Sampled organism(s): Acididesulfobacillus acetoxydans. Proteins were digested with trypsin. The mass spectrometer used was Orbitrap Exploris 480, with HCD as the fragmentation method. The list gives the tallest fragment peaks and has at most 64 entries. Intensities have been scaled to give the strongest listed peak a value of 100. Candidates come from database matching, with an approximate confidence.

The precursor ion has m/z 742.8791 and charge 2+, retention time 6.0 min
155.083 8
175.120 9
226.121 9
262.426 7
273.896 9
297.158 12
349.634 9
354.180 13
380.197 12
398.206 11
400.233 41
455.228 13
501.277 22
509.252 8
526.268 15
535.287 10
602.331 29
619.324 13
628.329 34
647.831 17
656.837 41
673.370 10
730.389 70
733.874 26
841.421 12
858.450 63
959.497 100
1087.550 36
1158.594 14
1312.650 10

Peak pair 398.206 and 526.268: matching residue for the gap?
Difference 128.062, in line with glutamine (Q) (residue mass 128.059).

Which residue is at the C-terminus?
Residue: arginine (R).

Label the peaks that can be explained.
{"b2-H2O+": 155.08, "y1+": 175.12, "int. PQ": 226.12, "int. PAQ": 297.16, "int. GPAQ": 354.18, "b5-H2O+": 380.20, "b5+": 398.21, "y3+": 400.23, "y4+": 501.28, "b6+": 526.27, "y5+": 602.33, "y12-H2O++": 619.32, "y12++": 628.33, "y13-H2O++": 647.83, "y13++": 656.84, "y6+": 673.37, "y7+": 730.39, "precursor-H2O++": 733.87, "y8-NH3+": 841.42, "y8+": 858.45, "y9+": 959.50, "y10+": 1087.55, "y11+": 1158.59}

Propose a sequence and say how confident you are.
ATGPAQTQGATTPQR [confident]